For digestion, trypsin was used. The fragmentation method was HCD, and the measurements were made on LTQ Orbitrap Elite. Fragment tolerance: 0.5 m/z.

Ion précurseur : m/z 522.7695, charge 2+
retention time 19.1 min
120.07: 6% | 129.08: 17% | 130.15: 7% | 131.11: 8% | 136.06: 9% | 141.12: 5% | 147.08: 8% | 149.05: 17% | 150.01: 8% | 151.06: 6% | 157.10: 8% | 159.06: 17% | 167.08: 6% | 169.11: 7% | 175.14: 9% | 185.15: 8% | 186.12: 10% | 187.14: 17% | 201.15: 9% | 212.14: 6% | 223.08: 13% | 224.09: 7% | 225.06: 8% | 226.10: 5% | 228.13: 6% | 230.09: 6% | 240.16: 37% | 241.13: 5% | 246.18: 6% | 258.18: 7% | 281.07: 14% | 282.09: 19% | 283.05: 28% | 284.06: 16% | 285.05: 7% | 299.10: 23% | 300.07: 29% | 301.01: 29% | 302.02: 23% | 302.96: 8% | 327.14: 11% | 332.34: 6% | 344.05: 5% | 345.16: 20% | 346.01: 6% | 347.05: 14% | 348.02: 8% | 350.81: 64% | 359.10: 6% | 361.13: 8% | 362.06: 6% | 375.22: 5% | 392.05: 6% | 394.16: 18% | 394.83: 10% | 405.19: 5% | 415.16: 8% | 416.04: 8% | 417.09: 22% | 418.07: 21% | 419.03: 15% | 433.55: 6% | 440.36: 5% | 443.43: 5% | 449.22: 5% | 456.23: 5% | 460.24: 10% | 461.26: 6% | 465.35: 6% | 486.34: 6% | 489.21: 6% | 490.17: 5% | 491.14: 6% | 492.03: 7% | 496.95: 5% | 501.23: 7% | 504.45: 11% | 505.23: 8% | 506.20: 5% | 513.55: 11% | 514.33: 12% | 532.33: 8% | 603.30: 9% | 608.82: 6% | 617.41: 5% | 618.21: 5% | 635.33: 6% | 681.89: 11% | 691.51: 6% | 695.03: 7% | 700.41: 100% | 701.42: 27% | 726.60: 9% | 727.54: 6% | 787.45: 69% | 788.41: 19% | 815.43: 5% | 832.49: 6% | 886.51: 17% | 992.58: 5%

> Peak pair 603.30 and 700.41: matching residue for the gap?
The separation is 97.11, consistent with proline (P) at residue mass 97.05.

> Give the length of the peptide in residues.
10 residues in total.

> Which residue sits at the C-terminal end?
Arginine, R.

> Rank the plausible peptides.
{"GTVSPADLER": "99%"}

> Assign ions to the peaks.
175.14: y1
532.33: y4
603.30: y5
700.41: y6
350.81: y6^2+
787.45: y7
886.51: y8
159.06: b2
258.18: b3
345.16: b4
157.10: y1-18
141.12: b2-18
240.16: b3-18
327.14: b4-18
131.11: a2
230.09: a3
701.42: y6 13C
788.41: y7 13C

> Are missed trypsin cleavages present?
No missed cleavages.

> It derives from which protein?
DUF4139 domain-containing protein (DVU_0631, Q72EE7, Nitratidesulfovibrio vulgaris), residues 143 to 152.